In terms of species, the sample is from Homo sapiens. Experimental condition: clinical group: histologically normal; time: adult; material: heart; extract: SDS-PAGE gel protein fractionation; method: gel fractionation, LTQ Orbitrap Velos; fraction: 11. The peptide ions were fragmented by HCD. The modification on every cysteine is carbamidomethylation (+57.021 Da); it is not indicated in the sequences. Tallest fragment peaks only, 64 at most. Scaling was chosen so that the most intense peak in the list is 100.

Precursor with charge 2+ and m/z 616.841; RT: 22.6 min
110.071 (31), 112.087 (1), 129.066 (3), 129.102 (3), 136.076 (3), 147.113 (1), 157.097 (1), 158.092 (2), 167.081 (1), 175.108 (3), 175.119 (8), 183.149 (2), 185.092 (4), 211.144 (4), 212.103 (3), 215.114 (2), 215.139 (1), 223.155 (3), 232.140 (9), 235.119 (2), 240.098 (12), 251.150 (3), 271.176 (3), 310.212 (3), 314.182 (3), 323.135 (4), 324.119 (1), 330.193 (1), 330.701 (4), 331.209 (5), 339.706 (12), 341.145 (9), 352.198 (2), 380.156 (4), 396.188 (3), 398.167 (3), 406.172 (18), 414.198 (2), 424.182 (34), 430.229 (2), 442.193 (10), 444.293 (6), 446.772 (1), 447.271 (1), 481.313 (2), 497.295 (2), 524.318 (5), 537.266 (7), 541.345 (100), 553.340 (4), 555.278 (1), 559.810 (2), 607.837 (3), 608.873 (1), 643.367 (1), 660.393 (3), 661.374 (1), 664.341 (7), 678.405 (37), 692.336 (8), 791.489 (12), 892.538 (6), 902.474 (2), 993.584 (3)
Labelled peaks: y1 = 175.119 | y2 = 232.140 | y3 = 331.209 | y4 = 444.293 | y5 = 541.345 | y5^2 = 271.176 | y6 = 678.405 | y6^2 = 339.706 | y7 = 791.489 | y8 = 892.538 | y8^2 = 446.772 | y9 = 993.584 | y9^2 = 497.295 | b2 = 240.098 | b3 = 341.145 | b4 = 442.193 | b5 = 555.278 | b6 = 692.336 | b8 = 902.474 | y1-NH3 = 158.092 | y2-NH3 = 215.114 | y3-NH3 = 314.182 | y5-NH3 = 524.318 | y6-NH3 = 661.374 | b3-H2O = 323.135 | b3-NH3 = 324.119 | b4-H2O = 424.182 | b5-H2O = 537.266 | a2 = 212.103 | a4 = 414.198 | a6 = 664.341 | p-H2O^2 = 607.837 | internal VG-CO = 129.102 | internal VG = 157.097 | internal PL-CO = 183.149 | internal PL = 211.144 | internal TL = 215.139 | internal LH-CO = 223.155 | internal HP = 235.119 | internal LH = 251.150 | internal PLV = 310.212 | internal TLH = 352.198 | internal HPLV = 447.271 | imm(H) = 110.071 | imm(R-NH3) = 112.087
Best candidate: [Gln->pyro-Glu]-QQTTLHPLVGR
Estimated confidence: secure, 99%
Next best: none
Elemental formula: C54H89N17O16
Theoretical neutral mass: 1231.6673 Da
Intensity explained: 86%
Cleavages seen: 9 of 10
From protein: Alpha-sarcoglycan (SGCA, Q16586)
Position in protein: 24-34
Protein's organism: Homo sapiens
Observed mass: 1231.667 Da
Residues whose order the peaks leave open: Q1-Q2